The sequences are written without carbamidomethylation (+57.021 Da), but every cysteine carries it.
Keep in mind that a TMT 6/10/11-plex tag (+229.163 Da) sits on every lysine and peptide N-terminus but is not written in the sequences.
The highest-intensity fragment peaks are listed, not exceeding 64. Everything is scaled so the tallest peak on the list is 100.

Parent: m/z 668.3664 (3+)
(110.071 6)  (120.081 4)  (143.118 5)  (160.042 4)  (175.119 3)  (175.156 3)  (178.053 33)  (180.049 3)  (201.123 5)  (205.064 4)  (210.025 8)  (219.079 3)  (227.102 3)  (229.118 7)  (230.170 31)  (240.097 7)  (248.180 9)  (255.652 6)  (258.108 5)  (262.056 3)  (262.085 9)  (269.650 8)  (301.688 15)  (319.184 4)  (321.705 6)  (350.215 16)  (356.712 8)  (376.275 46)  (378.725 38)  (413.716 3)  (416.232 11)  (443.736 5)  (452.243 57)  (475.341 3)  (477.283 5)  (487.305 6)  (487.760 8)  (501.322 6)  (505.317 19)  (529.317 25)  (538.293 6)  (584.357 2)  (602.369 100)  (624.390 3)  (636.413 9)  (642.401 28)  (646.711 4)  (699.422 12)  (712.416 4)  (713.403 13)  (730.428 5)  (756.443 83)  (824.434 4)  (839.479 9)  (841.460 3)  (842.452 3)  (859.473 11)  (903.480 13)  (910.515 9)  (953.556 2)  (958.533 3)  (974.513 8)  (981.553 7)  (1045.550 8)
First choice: GEILGGM[Oxidation]AAVEQPEK
Estimated probability: 0.99
Modifications: oxidation on M7
Precursor mass error: -1.8 ppm
Matched intensity: 67%
Order taken from the database: G1-E2
Labelled peaks:
201.123	internal VE-CO
205.064	internal GM[Oxidation]
219.079	internal M[Oxidation]A
227.102	internal PE
229.118	internal VE
230.170	whole tag
240.097	internal EQ-H2O
258.108	internal EQ
262.085	internal GGM[Oxidation]
301.688	y3^2
356.712	y4-H2O^2
376.275	y1
416.232	b2
487.305	y2-H2O
501.322	a3
505.317	y2
529.317	b3
584.357	y3-H2O
602.369	y3
624.390	b4-H2O
642.401	b4
699.422	b5
712.416	y4-H2O
713.403	y4-NH3
730.428	y4
756.443	b6
839.479	b7-CH4SO
841.460	y5-H2O
859.473	y5
903.480	b7
910.515	b8-CH4SO
958.533	y6
974.513	b8
981.553	b9-CH4SO
1045.550	b9

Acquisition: Proteolytic enzyme: trypsin.